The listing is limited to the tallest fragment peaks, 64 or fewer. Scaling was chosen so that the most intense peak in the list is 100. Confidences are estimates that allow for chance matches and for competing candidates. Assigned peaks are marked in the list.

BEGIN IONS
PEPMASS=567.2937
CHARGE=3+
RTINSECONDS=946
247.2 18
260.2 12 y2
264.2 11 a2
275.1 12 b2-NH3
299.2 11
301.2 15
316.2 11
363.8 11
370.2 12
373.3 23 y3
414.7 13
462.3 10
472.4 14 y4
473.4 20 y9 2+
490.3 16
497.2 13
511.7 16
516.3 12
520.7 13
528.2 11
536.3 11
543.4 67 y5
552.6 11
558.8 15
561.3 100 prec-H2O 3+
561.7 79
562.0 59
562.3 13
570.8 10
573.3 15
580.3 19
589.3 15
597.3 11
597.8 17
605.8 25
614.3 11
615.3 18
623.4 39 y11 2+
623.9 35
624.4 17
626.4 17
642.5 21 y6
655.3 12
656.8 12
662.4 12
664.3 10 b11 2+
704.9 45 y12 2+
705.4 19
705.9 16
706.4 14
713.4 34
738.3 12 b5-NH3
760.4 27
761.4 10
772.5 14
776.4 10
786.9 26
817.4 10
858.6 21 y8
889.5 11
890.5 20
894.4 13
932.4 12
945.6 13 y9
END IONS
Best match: QYYYHSSEVAVILK
Estimated confidence: 0.99
Modifications: none | Mass error: -1.4 ppm | Matched intensity: 33% | Precursor neutral mass: 1698.859 Da | Stretches of unproven order: Q1-Y2, Y4-H5, S7-E8, L13-K14

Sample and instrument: The sample originates from Saccharomyces cerevisiae. The sample: strain: BY4741; material: isolated vacuoles; genotype: vps35 deletion; time: stationary phase. The protease used was trypsin. Fragment m/z values are accurate only to about 0.5.